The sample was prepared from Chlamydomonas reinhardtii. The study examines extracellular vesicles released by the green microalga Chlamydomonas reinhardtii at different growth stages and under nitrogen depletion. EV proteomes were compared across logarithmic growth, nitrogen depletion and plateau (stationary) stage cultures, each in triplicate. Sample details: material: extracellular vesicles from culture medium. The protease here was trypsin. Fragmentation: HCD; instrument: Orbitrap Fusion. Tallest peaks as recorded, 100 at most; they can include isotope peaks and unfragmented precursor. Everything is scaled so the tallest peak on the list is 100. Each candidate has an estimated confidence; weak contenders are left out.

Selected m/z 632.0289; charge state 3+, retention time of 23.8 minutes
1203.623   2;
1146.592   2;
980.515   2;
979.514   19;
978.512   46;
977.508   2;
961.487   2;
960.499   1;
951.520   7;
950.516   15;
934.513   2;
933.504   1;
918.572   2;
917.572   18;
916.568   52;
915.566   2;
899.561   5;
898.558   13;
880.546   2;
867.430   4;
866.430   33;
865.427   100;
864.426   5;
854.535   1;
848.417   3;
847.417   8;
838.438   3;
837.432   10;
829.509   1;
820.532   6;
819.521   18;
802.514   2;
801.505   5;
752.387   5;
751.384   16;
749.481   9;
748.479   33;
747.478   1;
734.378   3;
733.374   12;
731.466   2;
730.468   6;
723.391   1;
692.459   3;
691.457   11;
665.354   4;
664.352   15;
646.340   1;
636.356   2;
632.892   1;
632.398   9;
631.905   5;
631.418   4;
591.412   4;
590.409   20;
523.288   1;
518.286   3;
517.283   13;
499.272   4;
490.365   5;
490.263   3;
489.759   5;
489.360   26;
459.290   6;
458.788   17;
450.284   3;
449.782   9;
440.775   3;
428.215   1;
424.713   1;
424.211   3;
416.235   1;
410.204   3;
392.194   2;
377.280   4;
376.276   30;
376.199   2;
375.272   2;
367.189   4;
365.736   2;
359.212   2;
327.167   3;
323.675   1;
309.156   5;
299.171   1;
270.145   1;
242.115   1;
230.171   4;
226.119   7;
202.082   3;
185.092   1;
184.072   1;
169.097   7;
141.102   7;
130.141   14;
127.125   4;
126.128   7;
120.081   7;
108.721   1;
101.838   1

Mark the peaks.
376.28 -> y1 +K(+229.16), 489.36 -> y2 +I, 590.41 -> y3 +T, 691.46 -> y4 +T, 748.48 -> y5 +G, 819.52 -> y6 +A, 916.57 -> y7 +P, 458.79 -> y7^2, 359.21 -> b1 +(+229.16)-E, 416.24 -> b2 +G, 517.28 -> b3 +T, 664.35 -> b4 +F, 751.38 -> b5 +S, 865.43 -> b6 +N, 978.51 -> b7 +L, 1146.59 -> b9 +PA, 1203.62 -> b10 +G, 730.47 -> y5-18, 365.74 -> y5-18^2, 801.51 -> y6-18, 898.56 -> y7-18, 449.78 -> y7-18^2, 499.27 -> b3-18, 646.34 -> b4-18, 733.37 -> b5-18, 847.42 -> b6-18, 960.50 -> b7-18, 961.49 -> b7-17, 636.36 -> a4, 723.39 -> a5, 837.43 -> a6, 950.52 -> a7, 141.10 -> PA-28 internal, 169.10 -> PA internal, 184.07 -> SN-18 internal, 202.08 -> SN internal, 226.12 -> PAG internal, 327.17 -> PAGT internal, 428.22 -> PAGTT internal, 120.08 -> immonium F, 230.17 -> intact tag, 126.13 -> tag reporter, 127.13 -> tag reporter, 130.14 -> tag reporter, 377.28 -> y1 M+1, 450.28 -> y7-18^2 M+1, 459.29 -> y7^2 M+1, 490.37 -> y2 M+1, 518.29 -> b3 M+1, 591.41 -> y3 M+1, 665.35 -> b4 M+1, 692.46 -> y4 M+1, 731.47 -> y5-18 M+1, 734.38 -> b5-18 M+1, 749.48 -> y5 M+1, 752.39 -> b5 M+1, 802.51 -> y6-18 M+1, 838.44 -> a6 M+1, 848.42 -> b6-18 M+1, 866.43 -> b6 M+1, 867.43 -> b6 M+2, 899.56 -> y7-18 M+1, 917.57 -> y7 M+1, 918.57 -> y7 M+2, 951.52 -> a7 M+1, 979.51 -> b7 M+1, 980.52 -> b7 M+2

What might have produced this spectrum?
1) (+229.16)-EGTFSNLPAGTTIK(+229.16)	0.99

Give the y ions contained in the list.
y1, y2, y3, y4, y5, y6 and y7.

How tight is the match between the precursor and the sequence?
A theoretical m/z of 632.0277 puts the error at +1.9 ppm.

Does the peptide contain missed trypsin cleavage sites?
No.